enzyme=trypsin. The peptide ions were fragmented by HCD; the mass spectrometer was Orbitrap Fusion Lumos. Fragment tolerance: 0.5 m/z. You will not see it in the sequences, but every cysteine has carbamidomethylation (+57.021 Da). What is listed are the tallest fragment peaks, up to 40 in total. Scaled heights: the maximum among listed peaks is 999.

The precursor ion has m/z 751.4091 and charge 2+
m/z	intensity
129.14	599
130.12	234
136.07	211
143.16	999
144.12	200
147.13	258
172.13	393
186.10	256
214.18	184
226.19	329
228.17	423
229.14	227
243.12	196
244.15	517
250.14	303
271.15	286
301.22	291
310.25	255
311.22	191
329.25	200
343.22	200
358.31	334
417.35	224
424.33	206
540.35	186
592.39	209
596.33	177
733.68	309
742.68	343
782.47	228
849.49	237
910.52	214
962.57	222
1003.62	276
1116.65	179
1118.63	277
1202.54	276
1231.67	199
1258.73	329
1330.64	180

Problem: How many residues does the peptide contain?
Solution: It has 14 residues.

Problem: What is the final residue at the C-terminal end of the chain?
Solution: K = lysine.

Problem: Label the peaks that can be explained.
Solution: 147.13 = y1 | 244.15 = y2 | 301.22 = y3 | 358.31 = y4 | 592.39 = y6 | 849.49 = y8 | 962.57 = y9 | 214.18 = b2 | 540.35 = b5 | 782.47 = b7 | 910.52 = b8 | 1258.73 = b12 | 129.14 = y1-18 | 226.19 = y2-18 | 310.25 = b3-18 | 186.10 = a2 | 1116.65 = a10 | 742.68 = precursor-18^2

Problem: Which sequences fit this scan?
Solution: GRNVIIEQSFGGPK (0.99)

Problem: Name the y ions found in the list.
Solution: y1, y2, y3, y4, y6, y8 and y9.